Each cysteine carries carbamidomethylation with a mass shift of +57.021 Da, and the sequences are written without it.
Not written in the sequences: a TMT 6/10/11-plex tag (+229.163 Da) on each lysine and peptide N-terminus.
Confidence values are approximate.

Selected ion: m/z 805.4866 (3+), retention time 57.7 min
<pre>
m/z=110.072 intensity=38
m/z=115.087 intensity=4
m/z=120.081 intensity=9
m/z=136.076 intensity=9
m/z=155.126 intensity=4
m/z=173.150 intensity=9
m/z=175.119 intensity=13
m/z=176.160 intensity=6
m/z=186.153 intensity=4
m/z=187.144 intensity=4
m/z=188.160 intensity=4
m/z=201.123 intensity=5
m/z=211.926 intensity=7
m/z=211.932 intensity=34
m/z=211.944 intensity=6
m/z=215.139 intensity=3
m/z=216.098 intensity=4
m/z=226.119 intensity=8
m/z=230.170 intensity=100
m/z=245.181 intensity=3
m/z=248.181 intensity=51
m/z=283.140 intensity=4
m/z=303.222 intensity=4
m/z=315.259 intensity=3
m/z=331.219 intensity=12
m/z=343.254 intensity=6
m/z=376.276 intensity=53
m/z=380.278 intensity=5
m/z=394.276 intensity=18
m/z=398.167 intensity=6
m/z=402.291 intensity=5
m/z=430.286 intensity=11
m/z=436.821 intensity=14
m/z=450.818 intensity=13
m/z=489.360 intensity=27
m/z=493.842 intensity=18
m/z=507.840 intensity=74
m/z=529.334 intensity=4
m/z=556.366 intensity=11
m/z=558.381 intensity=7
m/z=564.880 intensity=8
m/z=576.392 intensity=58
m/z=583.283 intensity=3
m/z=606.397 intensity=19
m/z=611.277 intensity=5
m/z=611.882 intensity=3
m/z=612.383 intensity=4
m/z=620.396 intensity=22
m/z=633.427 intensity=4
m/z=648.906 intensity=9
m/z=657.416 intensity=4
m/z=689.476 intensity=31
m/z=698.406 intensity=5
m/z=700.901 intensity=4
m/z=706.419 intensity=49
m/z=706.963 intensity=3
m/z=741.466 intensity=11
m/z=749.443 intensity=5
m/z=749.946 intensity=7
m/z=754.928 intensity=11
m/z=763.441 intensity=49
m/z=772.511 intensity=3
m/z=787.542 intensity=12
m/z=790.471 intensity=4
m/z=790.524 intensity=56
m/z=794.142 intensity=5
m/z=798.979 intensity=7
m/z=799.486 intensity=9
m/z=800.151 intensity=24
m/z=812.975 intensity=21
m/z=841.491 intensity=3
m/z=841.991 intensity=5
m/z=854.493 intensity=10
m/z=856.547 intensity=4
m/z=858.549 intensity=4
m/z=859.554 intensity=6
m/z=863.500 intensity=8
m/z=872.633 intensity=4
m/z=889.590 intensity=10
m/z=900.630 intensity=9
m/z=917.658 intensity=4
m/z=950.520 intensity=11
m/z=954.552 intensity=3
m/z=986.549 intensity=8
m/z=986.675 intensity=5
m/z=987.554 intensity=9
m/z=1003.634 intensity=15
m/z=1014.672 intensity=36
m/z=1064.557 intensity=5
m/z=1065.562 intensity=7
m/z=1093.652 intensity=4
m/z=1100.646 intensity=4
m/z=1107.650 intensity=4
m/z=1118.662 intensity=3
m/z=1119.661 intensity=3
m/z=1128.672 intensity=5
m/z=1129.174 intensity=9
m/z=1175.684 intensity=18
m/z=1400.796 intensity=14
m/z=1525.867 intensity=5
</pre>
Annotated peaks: 376.276 (y1 +K) | 489.360 (y2 +L) | 245.181 (y2(2+)) | 576.392 (y3 +S) | 689.476 (y4 +L) | 790.524 (y5 +T) | 889.590 (y6 +V) | 1003.634 (y7 +N) | 1118.662 (y8 +D) | 1175.684 (y9 +G) | 1400.796 (y11 +PQ) | 700.901 (y11(2+)) | 331.219 (b1 +T) | 430.286 (b2 +V) | 787.542 (b3 +K) | 394.276 (b3(2+)) | 900.630 (b4 +L) | 450.818 (b4(2+)) | 1014.672 (b5 +N) | 507.840 (b5(2+)) | 556.366 (b6(2+) +P) | 620.396 (b7(2+) +Q) | 648.906 (b8(2+) +G) | 706.419 (b9(2+) +D) | 1525.867 (b10 +N) | 763.441 (b10(2+)) | 812.975 (b11(2+) +V) | 863.500 (b12(2+) +T) | 558.381 (y3-H2O) | 772.511 (y5-H2O) | 1100.646 (y8-H2O) | 611.882 (b7-NH3(2+)) | 754.928 (b10-NH3(2+)) | 854.493 (b12-H2O(2+)) | 954.552 (b14-H2O(2+)) | 303.222 (a1) | 402.291 (a2) | 872.633 (a4) | 986.675 (a5) | 799.486 (p-H2O(3+)) | 187.144 (int TL-CO) | 201.123 (int VT) | 215.139 (int TL) | 226.119 (int PQ) | 283.140 (int PQG) | 398.167 (int PQGD) | 611.277 (int PQGDNV) | 230.170 (intact tag) | 612.383 (b7-NH3(2+) iso1) | 1119.661 (y8 iso1)
Leading candidate: TVKLNPQGDNVTLSLK
Confidence in the match: 99%
Not ruled out: none in contention
Modified residues: only the fixed ones | Molecular formula: C99[13C]12H191N24[15N]3O31 | Error: -5.5 ppm | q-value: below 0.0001 | Measured neutral mass: 2413.438 Da

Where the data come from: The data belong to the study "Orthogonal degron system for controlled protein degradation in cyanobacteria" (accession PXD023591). Species of origin: Synechococcus elongatus PCC 7942 = FACHB-805. Recorded for this sample: strain: PCC 7942; method: TMT labelling, nanoLC-MS/MS Q Exactive HF-X, HCD DDA; mixed conditions: uninduced, 2 h induced, 4 h induced degron system (3 replicates each). Protease used: trypsin.